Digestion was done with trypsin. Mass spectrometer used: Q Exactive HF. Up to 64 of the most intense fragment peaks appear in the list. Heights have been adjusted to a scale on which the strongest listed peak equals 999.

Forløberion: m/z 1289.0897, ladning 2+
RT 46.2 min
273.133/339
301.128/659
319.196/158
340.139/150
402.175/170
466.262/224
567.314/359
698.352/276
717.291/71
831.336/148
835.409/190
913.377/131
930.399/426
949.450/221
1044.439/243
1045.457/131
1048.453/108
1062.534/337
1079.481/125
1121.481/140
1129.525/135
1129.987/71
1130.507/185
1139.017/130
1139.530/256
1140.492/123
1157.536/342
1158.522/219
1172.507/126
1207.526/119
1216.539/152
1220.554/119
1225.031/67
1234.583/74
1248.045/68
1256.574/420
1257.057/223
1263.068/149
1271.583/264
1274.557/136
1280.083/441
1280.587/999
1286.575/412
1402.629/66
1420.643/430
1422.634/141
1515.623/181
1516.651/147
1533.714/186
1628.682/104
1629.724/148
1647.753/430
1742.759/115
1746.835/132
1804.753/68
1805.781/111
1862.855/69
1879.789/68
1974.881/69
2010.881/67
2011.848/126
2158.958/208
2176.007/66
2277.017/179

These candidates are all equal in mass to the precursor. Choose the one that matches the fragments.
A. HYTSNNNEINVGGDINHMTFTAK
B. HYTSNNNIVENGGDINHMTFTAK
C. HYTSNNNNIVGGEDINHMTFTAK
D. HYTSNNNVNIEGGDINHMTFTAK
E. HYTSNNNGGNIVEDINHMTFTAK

Option D.

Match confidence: almost certain
Explained peaks: [(319.20, "y3"), (466.26, "y4"), (567.31, "y5"), (698.35, "y6"), (835.41, "y7"), (949.45, "y8"), (1062.53, "y9"), (1234.58, "y11"), (1420.64, "y13"), (1533.71, "y14"), (1647.75, "y15"), (1746.84, "y16"), (2176.01, "y20"), (2277.02, "y21"), (1139.02, "y21(2+)"), (1220.55, "y22(2+)"), (301.13, "b2"), (402.18, "b3"), (717.29, "b6"), (831.34, "b7"), (930.40, "b8"), (1044.44, "b9"), (1157.54, "b10"), (1286.58, "b11"), (1515.62, "b14"), (1742.76, "b16"), (1879.79, "b17"), (2010.88, "b18"), (1129.99, "b20(2+)"), (1274.56, "y12-NH3"), (1402.63, "y13-H2O"), (2158.96, "y20-NH3"), (1079.48, "y20-H2O(2+)"), (1130.51, "y21-NH3(2+)"), (913.38, "b8-NH3"), (1139.53, "b10-H2O"), (1140.49, "b10-NH3"), (1121.48, "b20-NH3(2+)"), (1207.53, "b22-NH3(2+)"), (273.13, "a2"), (1129.53, "a10"), (1280.08, "precursor-H2O(2+)"), (1280.59, "precursor-NH3(2+)")]